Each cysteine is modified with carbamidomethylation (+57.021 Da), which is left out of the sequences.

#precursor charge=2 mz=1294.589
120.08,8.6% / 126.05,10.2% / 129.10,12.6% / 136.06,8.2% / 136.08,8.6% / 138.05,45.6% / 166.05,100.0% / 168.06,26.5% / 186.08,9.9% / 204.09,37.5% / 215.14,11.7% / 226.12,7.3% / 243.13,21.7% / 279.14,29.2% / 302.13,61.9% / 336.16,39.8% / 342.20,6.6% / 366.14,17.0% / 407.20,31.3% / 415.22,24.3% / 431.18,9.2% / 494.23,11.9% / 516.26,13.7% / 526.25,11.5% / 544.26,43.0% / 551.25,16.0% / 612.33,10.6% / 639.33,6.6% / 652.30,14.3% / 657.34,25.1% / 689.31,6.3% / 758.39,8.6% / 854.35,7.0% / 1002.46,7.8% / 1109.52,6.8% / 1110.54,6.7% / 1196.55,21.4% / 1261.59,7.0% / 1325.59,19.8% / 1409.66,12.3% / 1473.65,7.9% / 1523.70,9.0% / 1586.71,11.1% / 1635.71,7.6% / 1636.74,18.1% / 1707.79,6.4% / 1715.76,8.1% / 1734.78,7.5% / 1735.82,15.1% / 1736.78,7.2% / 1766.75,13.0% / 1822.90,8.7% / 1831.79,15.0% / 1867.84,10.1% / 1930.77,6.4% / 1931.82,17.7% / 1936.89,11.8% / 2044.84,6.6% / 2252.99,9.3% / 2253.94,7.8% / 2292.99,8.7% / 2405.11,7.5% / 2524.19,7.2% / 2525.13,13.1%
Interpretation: SDVLELTDENFESRVSDTGSAGLM(+15.99)
P(correct): 0.99
Could also be: none found
Chemical formula: C106H170N28O45S; Explained intensity: 61%; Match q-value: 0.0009; Protein match: Protein disulfide-isomerase A3 (Pdia3, P27773); Protein positions: 25-48; Measured neutral mass: 2587.163 Da
Assigned peaks: 166.05 y_1+; 279.14 y_2+; 336.16 y_3+; 407.20 y_4+; 494.23 y_5+; 551.25 y_6+; 652.30 y_7+; 854.35 y_9+; 1109.52 y_11+; 1196.55 y_12+; 1325.59 y_13+; 1586.71 y_15+; 1715.76 y_16+; 1931.82 y_18+; 302.13 b_3+; 415.22 b_4+; 544.26 b_5+; 657.34 b_6+; 758.39 b_7+; 1002.46 b_9+; 1936.89 b_17+; 2252.99 b_21+; 215.14 y_2-CH4SO+; 1261.59 y_13-CH4SO+; 526.25 b_5-H2O+; 639.33 b_6-H2O+; 2292.99 b_22-NH3+; 2405.11 b_23-H2O+; 516.26 a_5+; 243.13 LE internal; 342.20 VLE internal; 120.08 immonium F

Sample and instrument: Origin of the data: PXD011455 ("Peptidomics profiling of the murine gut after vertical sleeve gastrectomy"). The sample was obtained from Mus musculus. Sample details: extract: 80% acetonitrile supernatant, HLB solid phase extraction, reduced and alkylated peptides. The experiment did not involve protease digestion of the sample. The spectra were recorded on Q Exactive.